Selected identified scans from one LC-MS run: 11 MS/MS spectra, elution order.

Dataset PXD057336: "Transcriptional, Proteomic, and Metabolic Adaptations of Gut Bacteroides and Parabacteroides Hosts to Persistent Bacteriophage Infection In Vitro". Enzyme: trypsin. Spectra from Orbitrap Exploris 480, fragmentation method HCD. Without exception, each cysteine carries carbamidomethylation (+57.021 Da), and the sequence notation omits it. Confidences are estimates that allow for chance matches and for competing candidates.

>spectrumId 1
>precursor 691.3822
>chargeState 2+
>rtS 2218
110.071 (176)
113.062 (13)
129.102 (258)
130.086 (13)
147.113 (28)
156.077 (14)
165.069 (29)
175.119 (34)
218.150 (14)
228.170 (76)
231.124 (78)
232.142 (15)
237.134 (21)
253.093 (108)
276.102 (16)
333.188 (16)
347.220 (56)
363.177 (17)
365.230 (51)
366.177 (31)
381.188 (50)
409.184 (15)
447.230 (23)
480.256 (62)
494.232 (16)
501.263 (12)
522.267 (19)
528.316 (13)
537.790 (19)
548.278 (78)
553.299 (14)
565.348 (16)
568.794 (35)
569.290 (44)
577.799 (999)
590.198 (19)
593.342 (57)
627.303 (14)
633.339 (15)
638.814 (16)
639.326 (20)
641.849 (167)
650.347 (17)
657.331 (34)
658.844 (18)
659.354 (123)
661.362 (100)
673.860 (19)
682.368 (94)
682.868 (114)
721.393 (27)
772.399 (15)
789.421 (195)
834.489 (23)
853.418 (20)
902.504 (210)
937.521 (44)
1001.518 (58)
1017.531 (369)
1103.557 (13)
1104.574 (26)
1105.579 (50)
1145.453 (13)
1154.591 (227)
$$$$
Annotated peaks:
m/z 175.12: y1 +R
m/z 232.14: y2 +G
m/z 333.19: y3 +T
m/z 447.23: y4 +N
m/z 548.28: y5 +T
m/z 661.36: y6 +L
m/z 789.42: y7 +Q
m/z 902.50: y8 +I
m/z 1017.53: y9 +D
m/z 1154.59: y10 +H
m/z 577.80: y10++
m/z 641.85: y11++ +K
m/z 228.17: b2 +VK
m/z 365.23: b3 +H
m/z 480.26: b4 +D
m/z 593.34: b5 +I
m/z 721.39: b6 +Q
m/z 834.49: b7 +L
m/z 772.40: y7-NH3
m/z 568.79: y10-H2O++
m/z 569.29: y10-NH3++
m/z 633.34: y11-NH3++
m/z 347.22: b3-H2O
m/z 565.35: a5
m/z 682.87: p-NH3++
m/z 253.09: internal HD
m/z 366.18: internal HDI
m/z 381.19: internal KHD
m/z 494.23: internal HDIQ
m/z 110.07: H immonium
Rank 1: VKHDIQLTNTGR
Confidence: 99%
Lower-ranked matches: none in contention

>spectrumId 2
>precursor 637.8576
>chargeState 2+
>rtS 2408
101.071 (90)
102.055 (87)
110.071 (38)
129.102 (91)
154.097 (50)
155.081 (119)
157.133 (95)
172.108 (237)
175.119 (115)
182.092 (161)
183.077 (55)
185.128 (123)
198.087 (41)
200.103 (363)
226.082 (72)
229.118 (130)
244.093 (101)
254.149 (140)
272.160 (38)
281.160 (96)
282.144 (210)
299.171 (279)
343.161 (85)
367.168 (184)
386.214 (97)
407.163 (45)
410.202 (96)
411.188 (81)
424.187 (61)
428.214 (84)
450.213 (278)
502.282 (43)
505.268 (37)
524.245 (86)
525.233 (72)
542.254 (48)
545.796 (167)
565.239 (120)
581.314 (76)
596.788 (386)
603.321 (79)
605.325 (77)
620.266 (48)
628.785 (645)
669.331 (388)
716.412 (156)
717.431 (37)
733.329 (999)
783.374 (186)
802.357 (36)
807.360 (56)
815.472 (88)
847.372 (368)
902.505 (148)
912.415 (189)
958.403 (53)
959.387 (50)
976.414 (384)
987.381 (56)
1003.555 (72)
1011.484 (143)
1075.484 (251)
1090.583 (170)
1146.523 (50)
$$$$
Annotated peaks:
m/z 175.12: y1 +R
m/z 603.32: y5
m/z 815.47: y7 +VL
m/z 902.51: y8 +S
m/z 1003.56: y9 +T
m/z 502.28: y9++
m/z 1090.58: y10 +S
m/z 545.80: y10++
m/z 581.31: y11++ +A
m/z 185.13: b2 +LA
m/z 272.16: b3 +S
m/z 254.15: b3-H2O
m/z 157.13: a2
m/z 102.06: E immonium
Rank 1: LASTSVLNEGKR
Confidence: 99%
Lower-ranked matches: none in contention
Probably mixed in: QAVENPADGAM(+15.99)R [z=2] - b2 200.10, b3 299.17, b4 428.21, y4 450.21, b5 542.25, y5 565.24, y7 733.33, y8 847.37, y9 976.41, y10 1075.48, y11 1146.52

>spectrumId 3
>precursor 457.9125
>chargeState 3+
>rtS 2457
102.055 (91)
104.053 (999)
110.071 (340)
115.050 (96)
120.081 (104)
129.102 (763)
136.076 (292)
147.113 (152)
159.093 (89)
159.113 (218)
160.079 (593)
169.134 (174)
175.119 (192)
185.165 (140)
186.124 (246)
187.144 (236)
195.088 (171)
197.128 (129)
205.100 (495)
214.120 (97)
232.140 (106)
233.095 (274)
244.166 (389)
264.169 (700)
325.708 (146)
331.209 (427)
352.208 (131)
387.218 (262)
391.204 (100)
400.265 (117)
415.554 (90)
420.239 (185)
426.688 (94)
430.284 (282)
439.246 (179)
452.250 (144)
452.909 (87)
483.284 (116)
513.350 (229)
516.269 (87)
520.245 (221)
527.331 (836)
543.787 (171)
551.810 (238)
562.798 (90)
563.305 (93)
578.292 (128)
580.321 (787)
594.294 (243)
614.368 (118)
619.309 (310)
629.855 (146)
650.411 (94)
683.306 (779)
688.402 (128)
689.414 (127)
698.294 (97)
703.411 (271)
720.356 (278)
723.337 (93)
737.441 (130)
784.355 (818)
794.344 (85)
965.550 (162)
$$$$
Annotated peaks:
m/z 175.12: y1 +R
m/z 232.14: y2 +G
m/z 331.21: y3 +V
m/z 527.33: y5 +PV
m/z 264.17: y5++
m/z 614.37: y6 +S
m/z 102.06: E immonium
Rank 1: NEKEGLSSPVVGR
Confidence: 99%
Lower-ranked matches: none in contention
Probably mixed in: GGVGHDLSHIRPK [z=3] - b2 115.05, y1 147.11, b3 214.12, y2 244.17, y3 400.27, y4 513.35, y5 650.41, b8 723.34, y6 737.44, y8 965.55

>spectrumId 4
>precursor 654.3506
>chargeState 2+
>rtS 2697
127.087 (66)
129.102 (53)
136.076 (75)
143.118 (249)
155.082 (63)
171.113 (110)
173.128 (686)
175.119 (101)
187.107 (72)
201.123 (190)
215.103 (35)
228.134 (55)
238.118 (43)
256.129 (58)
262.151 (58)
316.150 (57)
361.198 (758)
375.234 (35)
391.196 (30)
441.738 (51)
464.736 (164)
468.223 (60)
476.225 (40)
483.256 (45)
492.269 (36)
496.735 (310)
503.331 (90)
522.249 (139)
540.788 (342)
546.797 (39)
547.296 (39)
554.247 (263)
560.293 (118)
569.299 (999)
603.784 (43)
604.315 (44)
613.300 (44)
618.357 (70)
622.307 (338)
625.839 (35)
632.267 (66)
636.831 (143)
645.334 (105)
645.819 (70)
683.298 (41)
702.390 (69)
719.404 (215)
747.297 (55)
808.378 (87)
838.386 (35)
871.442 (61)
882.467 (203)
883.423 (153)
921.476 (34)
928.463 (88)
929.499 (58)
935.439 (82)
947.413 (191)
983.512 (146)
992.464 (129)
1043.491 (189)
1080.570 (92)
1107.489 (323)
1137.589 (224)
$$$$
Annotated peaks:
m/z 175.12: y1 +R
m/z 262.15: y2 +S
m/z 375.23: y3 +I
m/z 503.33: y4 +K
m/z 618.36: y5 +D
m/z 719.40: y6 +T
m/z 882.47: y7 +Y
m/z 441.74: y7++
m/z 983.51: y8 +T
m/z 1080.57: y9 +P
m/z 540.79: y9++
m/z 1137.59: y10 +G
m/z 569.30: y10++
m/z 625.84: y11++ +I
m/z 171.11: b2 +GI
m/z 228.13: b3 +G
m/z 483.26: y8-H2O++
m/z 560.29: y10-H2O++
m/z 143.12: a2
m/z 238.12: internal GPT-H2O
m/z 256.13: internal GPT
m/z 136.08: Y immonium
Rank 1: GIGPTYTDKISR
Confidence: 99%
Lower-ranked matches: none in contention

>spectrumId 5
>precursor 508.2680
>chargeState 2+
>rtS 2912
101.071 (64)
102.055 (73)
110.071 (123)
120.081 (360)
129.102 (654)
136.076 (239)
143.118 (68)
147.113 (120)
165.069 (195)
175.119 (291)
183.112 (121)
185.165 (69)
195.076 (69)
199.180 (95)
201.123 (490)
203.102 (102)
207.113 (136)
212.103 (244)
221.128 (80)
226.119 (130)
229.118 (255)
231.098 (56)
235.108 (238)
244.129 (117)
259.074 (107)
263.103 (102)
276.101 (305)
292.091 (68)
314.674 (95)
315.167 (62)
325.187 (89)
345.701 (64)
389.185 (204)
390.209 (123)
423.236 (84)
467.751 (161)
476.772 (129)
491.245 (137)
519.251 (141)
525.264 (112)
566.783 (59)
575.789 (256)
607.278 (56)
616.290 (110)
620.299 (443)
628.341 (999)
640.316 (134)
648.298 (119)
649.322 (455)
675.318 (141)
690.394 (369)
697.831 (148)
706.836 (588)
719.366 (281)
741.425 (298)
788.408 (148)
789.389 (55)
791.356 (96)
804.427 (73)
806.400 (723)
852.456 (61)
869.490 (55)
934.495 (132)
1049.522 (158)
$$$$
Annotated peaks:
m/z 175.12: y1 +R
m/z 423.24: y3 +TF
m/z 690.39: y6 +PAV
m/z 345.70: y6++
m/z 804.43: y7 +N
m/z 212.10: b2 +NP
m/z 195.08: b2-NH3
m/z 120.08: F immonium
Rank 1: NPNPAVTFR
Confidence: 90%
Lower-ranked matches: none in contention
Probably mixed in: IDFTDKSVTENTR [z=3] - b2 229.12, y3 390.21, y4 519.25, y5 620.30, y6 719.37, y7 806.40, y8 934.50, y9 1049.52

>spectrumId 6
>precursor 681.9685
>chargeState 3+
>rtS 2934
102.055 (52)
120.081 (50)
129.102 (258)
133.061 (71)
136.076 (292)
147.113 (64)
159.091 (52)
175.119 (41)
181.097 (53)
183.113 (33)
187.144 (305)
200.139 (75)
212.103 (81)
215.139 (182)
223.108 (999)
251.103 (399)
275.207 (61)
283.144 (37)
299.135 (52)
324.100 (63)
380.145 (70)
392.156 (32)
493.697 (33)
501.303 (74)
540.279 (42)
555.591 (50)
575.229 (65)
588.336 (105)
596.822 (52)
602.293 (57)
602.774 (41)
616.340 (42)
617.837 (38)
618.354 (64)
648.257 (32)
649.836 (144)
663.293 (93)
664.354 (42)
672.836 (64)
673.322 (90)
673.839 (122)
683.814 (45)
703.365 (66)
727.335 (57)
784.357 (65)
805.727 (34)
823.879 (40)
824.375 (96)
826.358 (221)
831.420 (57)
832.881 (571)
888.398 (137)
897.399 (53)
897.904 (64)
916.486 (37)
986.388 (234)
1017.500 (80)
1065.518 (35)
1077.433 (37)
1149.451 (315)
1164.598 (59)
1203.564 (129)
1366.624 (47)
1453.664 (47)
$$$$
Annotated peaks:
m/z 147.11: y1 +K
m/z 275.21: y2 +K
m/z 501.30: y4 +PE
m/z 588.34: y5 +S
m/z 703.37: y6 +D
m/z 831.42: y7 +Q
m/z 1017.50: y8 +W
m/z 1203.56: y10 +GE
m/z 1366.62: y11 +Y
m/z 683.81: y11++
m/z 1453.66: y12 +S
m/z 727.34: y12++
m/z 784.36: y13++ +N
m/z 832.88: y14++ +P
m/z 555.59: y14+++
m/z 897.40: y15++ +E
m/z 251.10: b2 +SY
m/z 380.15: b3 +E
m/z 129.10: y1-H2O
m/z 823.88: y14-H2O++
m/z 824.38: y14-NH3++
m/z 888.40: y15-H2O++
m/z 223.11: a2
m/z 212.10: internal PN
m/z 299.14: internal PNS
m/z 102.06: E immonium
m/z 136.08: Y immonium
m/z 159.09: W immonium
m/z 897.90: y15++ 13C
Rank 1: SYEPNSYGEWQDSPEKK
Confidence: 99%
Lower-ranked matches: none in contention

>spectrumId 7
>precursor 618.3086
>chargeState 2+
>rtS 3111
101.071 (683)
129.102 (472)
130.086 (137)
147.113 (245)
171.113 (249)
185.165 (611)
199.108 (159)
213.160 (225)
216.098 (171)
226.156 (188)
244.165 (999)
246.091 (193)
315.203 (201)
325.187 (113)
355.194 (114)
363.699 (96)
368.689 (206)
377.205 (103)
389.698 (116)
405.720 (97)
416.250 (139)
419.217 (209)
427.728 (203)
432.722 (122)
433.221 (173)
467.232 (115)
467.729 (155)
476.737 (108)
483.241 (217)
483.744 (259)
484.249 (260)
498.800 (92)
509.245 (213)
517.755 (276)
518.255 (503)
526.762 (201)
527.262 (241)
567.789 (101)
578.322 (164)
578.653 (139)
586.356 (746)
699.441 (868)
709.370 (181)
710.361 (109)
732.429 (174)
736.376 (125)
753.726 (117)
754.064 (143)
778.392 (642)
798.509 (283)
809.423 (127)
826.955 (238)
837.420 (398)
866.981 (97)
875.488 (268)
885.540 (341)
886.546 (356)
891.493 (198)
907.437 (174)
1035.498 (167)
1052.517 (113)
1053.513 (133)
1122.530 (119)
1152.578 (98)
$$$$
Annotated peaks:
m/z 147.11: y1 +K
m/z 778.39: y7
m/z 389.70: y7++
m/z 907.44: y8 +E
m/z 1035.50: y9 +Q
m/z 518.26: y9++
m/z 1122.53: y10 +S
m/z 129.10: y1-H2O
m/z 130.09: y1-NH3
m/z 509.25: y9-H2O++
m/z 101.07: Q immonium
Rank 1: ISQEPFMANAK
Confidence: 90%
Lower-ranked matches: none in contention
Probably mixed in: TPERPAGQQSVIGLTAPK [z=3] - b2 199.11, y2 244.17, y3 315.20, y4 416.25, y6 586.36, y7 699.44, b7 709.37, y8 798.51, b8 837.42, y9 885.54, b10 1052.52

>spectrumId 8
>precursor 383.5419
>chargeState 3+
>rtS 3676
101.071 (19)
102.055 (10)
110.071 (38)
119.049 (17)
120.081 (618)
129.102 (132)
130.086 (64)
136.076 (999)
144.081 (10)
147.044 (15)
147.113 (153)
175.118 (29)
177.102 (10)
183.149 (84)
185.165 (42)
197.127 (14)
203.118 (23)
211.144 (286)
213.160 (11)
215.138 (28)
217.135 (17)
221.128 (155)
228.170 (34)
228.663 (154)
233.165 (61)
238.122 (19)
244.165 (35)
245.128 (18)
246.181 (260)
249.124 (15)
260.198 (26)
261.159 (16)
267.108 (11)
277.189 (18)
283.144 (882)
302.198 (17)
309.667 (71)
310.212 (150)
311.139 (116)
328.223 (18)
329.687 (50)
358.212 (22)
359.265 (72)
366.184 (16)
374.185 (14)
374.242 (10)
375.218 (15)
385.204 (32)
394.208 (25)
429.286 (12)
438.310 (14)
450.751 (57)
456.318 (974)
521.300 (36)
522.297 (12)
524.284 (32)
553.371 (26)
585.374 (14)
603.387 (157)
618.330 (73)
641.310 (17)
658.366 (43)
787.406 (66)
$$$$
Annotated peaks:
m/z 147.11: y1 +K
m/z 260.20: y2 +L
m/z 374.24: y3 +N
m/z 521.30: y4 +F
m/z 261.16: y4++
m/z 658.37: y5 +H
m/z 329.69: y5++
m/z 787.41: y6 +E
m/z 394.21: y6++
m/z 450.75: y7++ +I
m/z 524.28: y8++ +F
m/z 249.12: b2 +TF
m/z 129.10: y1-H2O
m/z 130.09: y1-NH3
m/z 385.20: y6-H2O++
m/z 221.13: a2
m/z 102.06: E immonium
m/z 110.07: H immonium
m/z 120.08: F immonium
Rank 1: TFIEHFNLK
Confidence: 99%
Lower-ranked matches: none in contention

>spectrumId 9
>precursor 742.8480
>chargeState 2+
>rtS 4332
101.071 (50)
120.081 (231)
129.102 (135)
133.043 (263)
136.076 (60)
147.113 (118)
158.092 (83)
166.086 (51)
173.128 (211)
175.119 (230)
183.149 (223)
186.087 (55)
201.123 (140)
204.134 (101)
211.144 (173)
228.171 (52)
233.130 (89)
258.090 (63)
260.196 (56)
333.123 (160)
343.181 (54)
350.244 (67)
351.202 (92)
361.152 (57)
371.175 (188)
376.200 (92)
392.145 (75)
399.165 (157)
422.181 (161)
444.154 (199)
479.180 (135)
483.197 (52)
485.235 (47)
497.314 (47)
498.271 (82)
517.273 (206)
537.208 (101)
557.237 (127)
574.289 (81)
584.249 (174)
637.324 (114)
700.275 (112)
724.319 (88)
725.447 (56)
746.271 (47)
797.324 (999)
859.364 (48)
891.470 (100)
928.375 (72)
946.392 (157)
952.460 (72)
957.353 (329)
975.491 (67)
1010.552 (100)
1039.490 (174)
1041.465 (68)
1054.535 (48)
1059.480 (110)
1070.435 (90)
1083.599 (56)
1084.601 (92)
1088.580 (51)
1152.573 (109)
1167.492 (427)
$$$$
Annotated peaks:
m/z 147.11: y1 +K
m/z 260.20: y2 +I
m/z 952.46: y8
m/z 1039.49: y9 +S
m/z 1152.57: y10 +L
m/z 186.09: b2 +NA
m/z 333.12: b3 +M(+15.99)
m/z 129.10: y1-H2O
m/z 975.49: y9-CH4SO
m/z 1088.58: y10-CH4SO
m/z 158.09: a2
m/z 133.04: C(cam) immonium
Rank 1: NAM(+15.99)LSNM(+15.99)ACSLIK
Confidence: 90%
Lower-ranked matches: none in contention
Probably mixed in: TVSTNPCGEIPLCPYDSCR [z=3] - y1 175.12, b2 201.12, y3 422.18, y4 537.21, y5 700.28, y6 797.32, b9 946.39, y7 957.35, b10 1059.48, y8 1070.44, y9 1167.49

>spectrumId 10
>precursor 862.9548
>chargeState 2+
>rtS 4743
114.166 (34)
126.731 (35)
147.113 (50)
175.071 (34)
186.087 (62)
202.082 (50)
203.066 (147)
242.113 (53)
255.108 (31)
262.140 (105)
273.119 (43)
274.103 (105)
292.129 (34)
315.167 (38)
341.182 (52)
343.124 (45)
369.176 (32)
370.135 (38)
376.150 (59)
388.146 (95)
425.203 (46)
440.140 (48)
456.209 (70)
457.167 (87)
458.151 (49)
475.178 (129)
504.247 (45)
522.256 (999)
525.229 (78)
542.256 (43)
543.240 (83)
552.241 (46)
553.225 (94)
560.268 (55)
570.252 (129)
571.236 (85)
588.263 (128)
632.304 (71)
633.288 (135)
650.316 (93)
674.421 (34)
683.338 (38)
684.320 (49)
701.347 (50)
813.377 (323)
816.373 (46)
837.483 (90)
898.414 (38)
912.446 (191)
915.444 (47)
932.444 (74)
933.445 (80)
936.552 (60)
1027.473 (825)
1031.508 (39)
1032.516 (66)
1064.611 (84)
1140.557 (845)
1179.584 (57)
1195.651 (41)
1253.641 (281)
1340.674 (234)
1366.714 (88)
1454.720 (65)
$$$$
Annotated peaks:
m/z 674.42: y6
m/z 837.48: y7 +Y
m/z 936.55: y8 +V
m/z 1064.61: y9 +Q
m/z 1195.65: y10 +M
m/z 1366.71: y12 +GN
m/z 242.11: b3-H2O
m/z 341.18: b4-H2O
Rank 1: ASTVGNMQVYSVIVTR
Confidence: 90%
Lower-ranked matches: none in contention

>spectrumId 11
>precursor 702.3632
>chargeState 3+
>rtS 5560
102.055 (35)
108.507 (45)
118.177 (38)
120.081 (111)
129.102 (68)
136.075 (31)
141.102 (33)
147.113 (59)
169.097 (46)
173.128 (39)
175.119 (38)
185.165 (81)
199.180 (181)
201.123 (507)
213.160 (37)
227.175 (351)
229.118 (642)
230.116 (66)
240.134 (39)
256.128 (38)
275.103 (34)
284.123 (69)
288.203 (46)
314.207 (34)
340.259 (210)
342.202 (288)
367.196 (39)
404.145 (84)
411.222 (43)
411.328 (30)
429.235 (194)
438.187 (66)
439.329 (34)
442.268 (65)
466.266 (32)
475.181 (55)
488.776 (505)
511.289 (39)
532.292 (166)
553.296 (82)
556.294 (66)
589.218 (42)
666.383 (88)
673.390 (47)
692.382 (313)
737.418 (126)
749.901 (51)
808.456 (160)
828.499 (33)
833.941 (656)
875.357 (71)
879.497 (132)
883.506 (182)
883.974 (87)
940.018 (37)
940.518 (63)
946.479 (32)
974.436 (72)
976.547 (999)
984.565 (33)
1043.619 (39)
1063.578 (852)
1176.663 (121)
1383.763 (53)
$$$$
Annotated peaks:
m/z 147.11: y1 +K
m/z 673.39: y6
m/z 442.27: y8++ +PI
m/z 984.57: y9 +T
m/z 875.36: b7
m/z 438.19: b7++
m/z 974.44: b8 +V
m/z 129.10: y1-H2O
m/z 201.12: y2-NH3
m/z 102.06: E immonium
m/z 120.08: F immonium
Rank 1: M(+15.99)NVRDNEVFTPIDLINAK
Confidence: 90%
Lower-ranked matches: none in contention
Probably mixed in: DLISPAAALSVGYK [z=2] - b2 229.12, b3 342.20, y3 367.20, b4 429.24, y4 466.27, y5 553.30, y6 666.38, y7 737.42, y8 808.46, y9 879.50, y10 976.55, y11 1063.58, y12 1176.66